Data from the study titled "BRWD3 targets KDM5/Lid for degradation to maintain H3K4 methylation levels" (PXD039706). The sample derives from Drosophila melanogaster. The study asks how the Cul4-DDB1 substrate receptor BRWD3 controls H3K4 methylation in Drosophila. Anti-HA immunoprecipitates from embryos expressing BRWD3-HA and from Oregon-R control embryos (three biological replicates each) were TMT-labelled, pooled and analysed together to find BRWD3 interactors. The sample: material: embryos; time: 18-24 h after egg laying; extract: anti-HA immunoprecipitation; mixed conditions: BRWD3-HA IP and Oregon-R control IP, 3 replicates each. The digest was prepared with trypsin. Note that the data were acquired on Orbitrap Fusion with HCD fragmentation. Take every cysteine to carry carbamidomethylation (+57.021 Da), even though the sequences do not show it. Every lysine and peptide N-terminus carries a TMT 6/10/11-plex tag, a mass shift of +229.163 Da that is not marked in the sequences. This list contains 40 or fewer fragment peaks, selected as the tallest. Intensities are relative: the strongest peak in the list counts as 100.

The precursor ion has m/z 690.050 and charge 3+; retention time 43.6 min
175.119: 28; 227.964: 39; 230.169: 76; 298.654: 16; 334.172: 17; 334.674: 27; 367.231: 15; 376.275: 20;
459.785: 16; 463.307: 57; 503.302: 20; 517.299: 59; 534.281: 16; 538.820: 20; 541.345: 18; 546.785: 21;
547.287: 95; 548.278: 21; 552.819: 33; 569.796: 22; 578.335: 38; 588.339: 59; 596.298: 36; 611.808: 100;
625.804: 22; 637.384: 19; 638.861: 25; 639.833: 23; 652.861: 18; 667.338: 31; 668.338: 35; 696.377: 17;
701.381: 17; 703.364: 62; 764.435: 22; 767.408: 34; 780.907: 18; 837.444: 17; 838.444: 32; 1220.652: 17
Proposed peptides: {"KTEESAAESVDSK": "near certain, 99%"}
Modifications: only the fixed ones
Explained intensity: 31%
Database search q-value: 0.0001
Species: Drosophila melanogaster
Precursor neutral mass: 2067.128 Da
Stretches of unproven order: K1-S5
Explained peaks:
230.169: intact tag
376.275: y1
463.307: y2
517.299: b5++
552.819: b6++
578.335: y3
588.339: b7++
652.861: b8++
696.377: b9++
764.435: y5